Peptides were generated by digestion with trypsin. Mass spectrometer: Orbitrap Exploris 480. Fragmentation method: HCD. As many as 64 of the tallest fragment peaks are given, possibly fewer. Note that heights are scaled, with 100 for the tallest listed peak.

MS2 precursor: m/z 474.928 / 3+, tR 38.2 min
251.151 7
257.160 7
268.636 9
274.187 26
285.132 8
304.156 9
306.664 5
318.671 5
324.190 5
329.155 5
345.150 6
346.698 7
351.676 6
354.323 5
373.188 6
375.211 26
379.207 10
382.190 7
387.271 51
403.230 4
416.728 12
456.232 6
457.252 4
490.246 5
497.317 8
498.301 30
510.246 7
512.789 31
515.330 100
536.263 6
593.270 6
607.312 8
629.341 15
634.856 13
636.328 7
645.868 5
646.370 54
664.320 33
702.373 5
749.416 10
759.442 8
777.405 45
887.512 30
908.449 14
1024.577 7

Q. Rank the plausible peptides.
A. GPMLHGALMQLVR, 99%

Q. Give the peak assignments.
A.
y2 +VR: 274.187
y3 +L: 387.271
y4 +Q: 515.330
y5 +M: 646.370
y8 +GAL: 887.512
y9 +H: 1024.577
y9++: 512.789
y11++ +ML: 634.856
b5: 536.263
b5++: 268.636
b7 +GA: 664.320
b8 +L: 777.405
b9 +M: 908.449
y2-NH3: 257.160
y4-H2O: 497.317
y4-NH3: 498.301
y5-NH3: 629.341
b10-NH3++: 510.246
a7: 636.328
a8: 749.416
int(LH): 251.151
int(LMQ): 373.188
int(LHGA): 379.207
int(MLH): 382.190

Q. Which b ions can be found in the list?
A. b5, b7, b8 and b9.